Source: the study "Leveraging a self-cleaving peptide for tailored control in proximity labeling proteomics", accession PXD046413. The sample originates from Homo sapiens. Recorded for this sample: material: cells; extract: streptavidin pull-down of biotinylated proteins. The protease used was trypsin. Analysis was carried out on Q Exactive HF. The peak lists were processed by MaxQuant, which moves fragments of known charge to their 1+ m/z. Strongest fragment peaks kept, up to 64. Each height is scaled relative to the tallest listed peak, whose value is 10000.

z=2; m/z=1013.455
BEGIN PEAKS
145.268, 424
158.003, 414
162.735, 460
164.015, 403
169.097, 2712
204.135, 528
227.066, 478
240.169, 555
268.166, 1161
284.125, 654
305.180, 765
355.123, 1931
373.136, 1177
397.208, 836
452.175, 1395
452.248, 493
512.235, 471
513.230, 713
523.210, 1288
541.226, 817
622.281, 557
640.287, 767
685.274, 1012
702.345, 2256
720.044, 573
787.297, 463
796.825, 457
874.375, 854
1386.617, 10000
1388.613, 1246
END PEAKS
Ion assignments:
mz,ion
204.135,y2
305.180,y3
452.248,y4
702.345,y6
1386.617,y13
373.136,b3
541.226,b5
640.287,b6
227.066,b2-H2O
355.123,b3-H2O
452.175,b4-H2O
523.210,b5-H2O
622.281,b6-H2O
513.230,a5
169.097,internal-PA
268.166,internal-PAV
284.125,internal-PGE
Candidate sequences:
#1 EDQPAVPGETQGDSYFTGK 90%
PTMs: none; Share of listed intensity explained: 77%; Bond coverage: 7 of 18; Protein match: WD repeat-containing protein 3 (WDR3, Q9UNX4); Measured neutral mass: 2024.895 Da; Order not shown by the fragments: E1-Q3, P4-A5, P7-D13, S14-Y15, G18-K19